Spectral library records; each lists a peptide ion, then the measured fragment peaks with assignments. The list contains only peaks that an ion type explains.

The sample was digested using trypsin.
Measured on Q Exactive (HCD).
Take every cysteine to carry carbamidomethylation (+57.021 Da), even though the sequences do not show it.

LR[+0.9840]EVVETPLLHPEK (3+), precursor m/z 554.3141
```text
102.055, 24 immonium E
110.071, 24 immonium H
129.103, 19 y1-H2O
147.113, 17 y1
254.150, 29 b2-NH3
271.177, 15 b2
328.186, 11 int EVV
355.199, 10 y3-H2O
373.208, 70 y3
383.194, 26 b3-NH3
400.219, 14 b3
417.248, 52 y7^2
461.288, 34 int PLLH
467.775, 13 y8^2
492.256, 14 y4-H2O
499.287, 20 b4
510.267, 19 y4
598.360, 10 b5
623.352, 19 y5
833.493, 100 y7
934.533, 25 y8
1045.565, 11 y9-H2O
1063.574, 21 y9
1162.637, 19 y10
```
How sure: 90%

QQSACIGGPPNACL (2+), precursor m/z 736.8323
```text
101.072, 14 a1
133.043, 44 immonium C(cam)
212.103, 20 int GGP
239.115, 11 b2-H2O
257.125, 17 b2
274.121, 31 y2-H2O
283.140, 12 int PNA
292.131, 75 y2
309.156, 26 int PPN
325.187, 16 int IGGP
327.130, 19 b3-NH3
344.155, 12 b3
398.165, 22 b4-NH3
415.192, 16 b4
477.208, 15 y4
574.263, 18 y5
671.318, 100 y6
802.345, 29 b8
```
How sure: 99%

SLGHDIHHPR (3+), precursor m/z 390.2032
```text
110.072, 43 immonium H
112.087, 2 immonium R-NH3
167.093, 13 int GH-CO
173.129, 100 a2
175.119, 16 y1
195.088, 26 int GH
201.123, 8 b2
205.119, 11 y3^2
235.119, 2 int HP
251.150, 3 int IH
253.094, 7 int HD
254.162, 2 y2-H2O
255.145, 4 y2-NH3
272.172, 45 y2
273.648, 9 y4^2
275.125, 3 int HH
304.489, 4 y7^3
310.114, 26 int GHD
323.498, 6 y8^3
330.191, 2 y5^2
361.194, 3 y9^3
366.177, 5 int HDI
387.703, 5 y6^2
392.205, 3 y3-NH3
395.205, 4 b4
409.231, 29 y3
423.198, 8 int LGHD
456.233, 11 y7^2
484.744, 27 y8^2
492.218, 3 b5-H2O
503.236, 4 int HDIH
510.230, 5 b5
546.290, 24 y4
623.314, 3 b6
659.374, 19 y5
757.374, 3 y6-NH3
774.401, 33 y6
```
How sure: 99%